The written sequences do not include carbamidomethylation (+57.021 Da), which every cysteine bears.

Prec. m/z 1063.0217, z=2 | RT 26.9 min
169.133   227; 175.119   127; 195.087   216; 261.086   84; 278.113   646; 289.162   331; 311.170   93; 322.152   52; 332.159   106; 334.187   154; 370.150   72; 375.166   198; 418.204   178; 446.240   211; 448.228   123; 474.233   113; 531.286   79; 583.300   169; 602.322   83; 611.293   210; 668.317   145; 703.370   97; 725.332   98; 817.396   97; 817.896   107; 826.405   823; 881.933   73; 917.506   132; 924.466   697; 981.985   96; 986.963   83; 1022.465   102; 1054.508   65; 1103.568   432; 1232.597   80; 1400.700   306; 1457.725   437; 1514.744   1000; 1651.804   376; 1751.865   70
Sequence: YNPVHGGPAEGELTTAIENR, 99%
Modified residues: none; Molecular formula: C91H141N27O32; Calculated monoisotopic mass: 2124.0236 Da; Explained intensity: 90%; Bonds covered: 14 of 19; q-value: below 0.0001; Protein: Phosphoglucomutase (pgm, B6EHM4); Location: 157-176; Neutral mass: 2124.029 Da; Order taken from the database: Y1-N2, P8-E10, G11-E12, L13-T14
Marked peaks: y1 175.119; int. HG 195.087; b2-NH3 261.086; b2 278.113; y2 289.162; int. NPV 311.170; int. PVH 334.187; b3 375.166; y3 418.204; a4 446.240; int. NPVH 448.228; b4 474.233; y4 531.286; a5 583.300; y5 602.322; b5 611.293; b6 668.317; y6 703.370; b7 725.332; y16-H2O²⁺ 817.396; y16-NH3²⁺ 817.896; y16²⁺ 826.405; y8 917.506; y18²⁺ 924.466; b10 1022.465; p-NH3²⁺ 1054.508; y10 1103.568; y13 1400.700; y14 1457.725; y15 1514.744; y16 1651.804

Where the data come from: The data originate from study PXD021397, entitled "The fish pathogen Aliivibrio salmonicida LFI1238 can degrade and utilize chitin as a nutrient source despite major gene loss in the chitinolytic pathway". Material from Aliivibrio salmonicida LFI1238 was analysed. Experimental condition: strain: LFI1238; medium: minimal medium with 1% beta-chitin as sole carbon source; time: mid-exponential phase. The protein sample was treated with trypsin for digestion. The peptide ions were fragmented by HCD; the mass spectrometer was Q Exactive.